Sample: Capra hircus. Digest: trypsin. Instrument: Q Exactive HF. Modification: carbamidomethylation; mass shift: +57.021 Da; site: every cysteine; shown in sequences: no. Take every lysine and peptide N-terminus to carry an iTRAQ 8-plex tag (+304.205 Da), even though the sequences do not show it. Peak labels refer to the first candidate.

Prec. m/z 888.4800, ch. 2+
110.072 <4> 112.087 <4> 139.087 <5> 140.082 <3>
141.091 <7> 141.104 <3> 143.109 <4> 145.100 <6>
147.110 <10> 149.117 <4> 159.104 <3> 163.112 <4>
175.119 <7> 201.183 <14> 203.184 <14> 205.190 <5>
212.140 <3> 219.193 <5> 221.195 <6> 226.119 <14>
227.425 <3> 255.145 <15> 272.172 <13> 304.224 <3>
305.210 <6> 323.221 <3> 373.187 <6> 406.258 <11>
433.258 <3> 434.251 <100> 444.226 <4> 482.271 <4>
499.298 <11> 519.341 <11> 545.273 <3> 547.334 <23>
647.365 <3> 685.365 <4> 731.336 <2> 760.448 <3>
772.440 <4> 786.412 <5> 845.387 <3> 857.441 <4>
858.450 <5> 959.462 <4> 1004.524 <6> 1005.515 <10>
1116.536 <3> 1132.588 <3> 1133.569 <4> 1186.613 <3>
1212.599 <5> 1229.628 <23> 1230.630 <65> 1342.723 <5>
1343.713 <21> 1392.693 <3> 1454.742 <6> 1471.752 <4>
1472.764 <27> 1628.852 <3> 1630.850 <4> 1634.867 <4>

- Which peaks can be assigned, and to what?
  y1 at 175.119 | y2 at 272.172 | y4 at 499.298 | y6 at 685.365 | y7 at 786.412 | y8 at 857.441 | y9 at 1004.524 | y10 at 1132.588 | y11 at 1229.628 | y12 at 1342.723 | b1 at 434.251 | b2 at 547.334 | b4 at 772.440 | y2-NH3 at 255.145 | y4-NH3 at 482.271 | y11-NH3 at 1212.599 | a1 at 406.258 | a2 at 519.341 | int(PQ) at 226.119 | int(PQF) at 373.187 | int(PQFA) at 444.226 | int(PQFAT) at 545.273 | imm R-NH3 at 112.087

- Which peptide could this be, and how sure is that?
  * ELPQFATGENLPR: almost certain

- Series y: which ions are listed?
  y1, y2, y4, y6, y7, y8, y9, y10, y11 and y12.

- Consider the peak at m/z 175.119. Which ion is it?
  Ion y1 is the peak at m/z 175.119: the last residue (R), charge 1+.